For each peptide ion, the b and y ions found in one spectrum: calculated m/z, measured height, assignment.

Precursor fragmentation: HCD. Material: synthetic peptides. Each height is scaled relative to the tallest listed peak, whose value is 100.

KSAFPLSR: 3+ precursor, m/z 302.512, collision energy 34
175.12 100 y_1; 216.13 6 b_2; 236.65 15 y_4++; 262.15 87 y_2; 287.17 20 b_3;
310.18 3 y_5++; 375.24 79 y_3; 389.22 5 y_7++; 434.24 27 b_4; 472.29 39 y_4;
531.29 3 b_5

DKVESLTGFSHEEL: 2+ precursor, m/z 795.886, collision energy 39
132.10 19 y_1; 244.13 100 b_2; 343.20 74 b_3; 390.19 4 y_3; 472.24 15 b_4;
527.25 49 y_4; 614.28 25 y_5; 672.36 4 b_6; 730.34 9 b_13++; 761.35 4 y_6;
818.37 12 y_7; 830.43 1 b_8; 919.42 12 y_8; 1032.50 4 y_9; 1064.53 3 b_10;
1119.53 7 y_10; 1248.57 3 y_11; 1347.64 3 y_12

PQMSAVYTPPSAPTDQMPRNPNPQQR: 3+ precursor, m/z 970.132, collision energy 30
175.12 5 y_1; 226.12 56 b_2; 357.16 25 b_3; 444.19 11 b_4; 515.23 21 b_5;
528.29 2 y_4; 614.30 19 b_6; 683.34 23 y_11++; 739.38 5 y_6; 777.36 6 b_7;
839.91 5 y_14++; 853.43 1 y_7; 875.43 2 y_15++; 878.41 9 b_8; 918.94 4 y_16++;
967.47 11 y_17++; 1015.99 100 y_18++; 1066.52 30 y_19++; 1106.58 1 y_9; 1148.05 37 y_20++;
1197.58 13 y_21++; 1233.10 5 y_22++; 1276.62 7 y_23++; 1365.68 6 y_11